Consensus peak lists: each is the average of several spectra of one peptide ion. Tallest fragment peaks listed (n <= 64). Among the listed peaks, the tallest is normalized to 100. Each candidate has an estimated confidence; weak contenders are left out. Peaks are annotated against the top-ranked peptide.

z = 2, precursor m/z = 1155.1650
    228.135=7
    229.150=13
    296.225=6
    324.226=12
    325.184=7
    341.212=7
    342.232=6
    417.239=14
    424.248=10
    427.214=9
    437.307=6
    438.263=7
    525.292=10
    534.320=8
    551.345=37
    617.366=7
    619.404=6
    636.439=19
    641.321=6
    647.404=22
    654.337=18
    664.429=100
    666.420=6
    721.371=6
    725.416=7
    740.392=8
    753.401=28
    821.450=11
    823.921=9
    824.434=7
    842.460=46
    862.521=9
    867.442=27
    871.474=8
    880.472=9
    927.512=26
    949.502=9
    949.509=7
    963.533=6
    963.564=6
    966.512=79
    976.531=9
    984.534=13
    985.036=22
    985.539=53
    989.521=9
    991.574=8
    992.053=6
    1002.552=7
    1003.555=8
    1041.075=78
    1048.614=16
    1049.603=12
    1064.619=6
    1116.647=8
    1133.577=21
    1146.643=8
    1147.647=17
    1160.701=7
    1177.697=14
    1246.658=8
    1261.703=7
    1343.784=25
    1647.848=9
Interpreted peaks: 229.150 = y2 +PL, 342.232 = y3 +L, 991.574 = y10, 1048.614 = y11 +G, 1147.647 = y12 +V, 1343.784 = y14 +PV, 228.135 = b3 +AGV, 325.184 = b4 +P, 424.248 = b5 +V, 525.292 = b6 +T, 654.337 = b7 +E, 753.401 = b8 +V, 867.442 = b9 +N, 966.512 = b10 +V, 1261.703 = b13 +PVV, 984.534 = b21(2+), 1041.075 = b22(2+) +L, 324.226 = y3-H2O, 437.307 = y4-H2O, 949.502 = b10-NH3, 725.416 = a8, 1146.643 = p-NH3(2+), 427.214 = internal PVTE, 985.036 = b21(2+) iso1, 1049.603 = y11 iso1
Top hit: AGVPVTEVNVPVVGGHAGITILPL (99%)
PTMs: none
Intensity explained: 44%
Backbone bonds with an ion: 13 of 23
Stretches of unproven order: A1-V3, P11-V12, G15-I21, P23-L24

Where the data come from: organism=Zea mays. The spectra were recorded with CID fragmentation.